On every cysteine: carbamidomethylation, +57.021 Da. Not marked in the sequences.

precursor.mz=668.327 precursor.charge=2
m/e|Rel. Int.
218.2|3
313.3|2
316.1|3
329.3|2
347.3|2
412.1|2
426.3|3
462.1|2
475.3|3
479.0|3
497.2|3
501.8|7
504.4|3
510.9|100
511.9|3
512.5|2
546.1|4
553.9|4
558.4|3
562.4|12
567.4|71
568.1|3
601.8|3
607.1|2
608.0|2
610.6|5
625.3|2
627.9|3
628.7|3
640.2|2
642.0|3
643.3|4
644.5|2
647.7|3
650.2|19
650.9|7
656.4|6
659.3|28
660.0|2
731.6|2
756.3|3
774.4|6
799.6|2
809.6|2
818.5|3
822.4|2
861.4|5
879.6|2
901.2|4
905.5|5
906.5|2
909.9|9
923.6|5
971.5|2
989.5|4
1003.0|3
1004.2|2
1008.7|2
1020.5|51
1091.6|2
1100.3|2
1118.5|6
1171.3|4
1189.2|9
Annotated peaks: 218.2 y2, 316.1 b3, 347.3 y3, 475.3 y4, 510.9 y9^2, 562.4 y5, 567.4 y10^2, 643.3 b6-H2O, 659.3 parent-H2O^2, 756.3 b7-H2O, 774.4 b7, 822.4 y7, 861.4 b8, 905.5 y8-H2O, 923.6 y8, 971.5 b9-H2O, 989.5 b9, 1020.5 y9, 1118.5 b10
Leading candidate: SDLPTM[+15.9949]LSQEAK
Certainty: 99%
PTMs: oxidation on M6; Elemental formula: C55H94N14O22S; Calculated monoisotopic mass: 1334.6388 Da; Bonds covered: 8 of 11; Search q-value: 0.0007; Measured neutral mass: 1334.639 Da; Residues whose order the peaks leave open: S1-D2, M6-L7, A11-K12

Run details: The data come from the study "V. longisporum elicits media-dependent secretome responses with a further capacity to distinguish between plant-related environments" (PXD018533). Origin (species): Verticillium longisporum. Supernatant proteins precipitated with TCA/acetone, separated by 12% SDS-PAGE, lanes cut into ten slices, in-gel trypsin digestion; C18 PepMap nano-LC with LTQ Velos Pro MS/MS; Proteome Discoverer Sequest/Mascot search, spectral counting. Recorded for this sample: strain: Vl43; material: culture supernatant (exoproteome); medium: simulated xylem medium; time: 4 days in test medium after 4 days pre-culture. Digested with trypsin. The peptide ions were fragmented by CID; the mass spectrometer was LTQ Orbitrap Velos. Fragment m/z values are accurate only to about 0.5.